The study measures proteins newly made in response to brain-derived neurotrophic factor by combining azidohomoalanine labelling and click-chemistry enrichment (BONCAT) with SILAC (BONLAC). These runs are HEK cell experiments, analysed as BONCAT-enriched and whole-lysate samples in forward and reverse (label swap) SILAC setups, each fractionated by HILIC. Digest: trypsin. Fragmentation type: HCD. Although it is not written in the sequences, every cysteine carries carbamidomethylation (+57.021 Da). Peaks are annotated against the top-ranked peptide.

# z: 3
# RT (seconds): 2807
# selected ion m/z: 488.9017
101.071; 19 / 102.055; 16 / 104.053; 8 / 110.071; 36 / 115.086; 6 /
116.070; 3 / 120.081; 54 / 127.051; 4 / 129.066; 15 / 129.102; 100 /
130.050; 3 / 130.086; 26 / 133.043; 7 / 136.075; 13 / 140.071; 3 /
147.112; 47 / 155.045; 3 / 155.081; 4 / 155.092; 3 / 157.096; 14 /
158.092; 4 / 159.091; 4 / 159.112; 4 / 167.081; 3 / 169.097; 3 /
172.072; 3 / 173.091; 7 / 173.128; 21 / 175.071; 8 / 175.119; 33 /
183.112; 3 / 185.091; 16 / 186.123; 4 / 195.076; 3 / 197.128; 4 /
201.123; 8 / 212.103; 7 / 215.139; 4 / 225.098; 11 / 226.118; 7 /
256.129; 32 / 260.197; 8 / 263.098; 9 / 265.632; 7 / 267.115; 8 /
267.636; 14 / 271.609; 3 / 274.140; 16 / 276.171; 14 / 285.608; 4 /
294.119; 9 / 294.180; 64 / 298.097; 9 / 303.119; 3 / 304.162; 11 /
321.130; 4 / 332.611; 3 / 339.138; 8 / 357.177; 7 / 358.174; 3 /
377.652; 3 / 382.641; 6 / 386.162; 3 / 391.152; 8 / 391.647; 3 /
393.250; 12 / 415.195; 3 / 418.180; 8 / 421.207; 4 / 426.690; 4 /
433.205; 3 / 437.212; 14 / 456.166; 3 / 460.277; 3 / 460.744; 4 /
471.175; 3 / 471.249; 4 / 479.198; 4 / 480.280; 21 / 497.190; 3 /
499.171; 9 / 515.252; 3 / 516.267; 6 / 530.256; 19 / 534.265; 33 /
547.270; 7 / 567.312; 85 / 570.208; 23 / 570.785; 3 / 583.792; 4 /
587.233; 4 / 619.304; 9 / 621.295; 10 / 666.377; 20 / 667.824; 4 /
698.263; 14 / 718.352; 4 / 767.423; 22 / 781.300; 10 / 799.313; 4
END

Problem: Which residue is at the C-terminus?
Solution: It is lysine (K).

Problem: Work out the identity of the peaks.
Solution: {"147.112": "y1", "294.180": "y2", "393.250": "y3", "197.128": "y3 2+", "480.280": "y4", "567.312": "y5", "666.377": "y6", "767.423": "y7", "339.138": "b3", "499.171": "b4", "570.208": "b5", "285.608": "b5 2+", "698.263": "b6", "799.313": "b7", "129.102": "y1-H2O", "130.086": "y1-NH3", "276.171": "y2-H2O", "321.130": "b3-H2O", "781.300": "b7-H2O", "391.152": "b7-H2O 2+", "391.647": "b7-NH3 2+", "471.175": "a4", "256.129": "VSS-H2O internal", "274.140": "VSS internal", "421.207": "SSVF internal", "456.166": "SHCA internal", "497.190": "HCAQ internal", "101.071": "Imm-Q", "110.071": "Imm-H", "120.081": "Imm-F", "133.043": "Imm-C(cam)"}

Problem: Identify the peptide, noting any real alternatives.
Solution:
* NSHCAQTVSSVFK, 0.99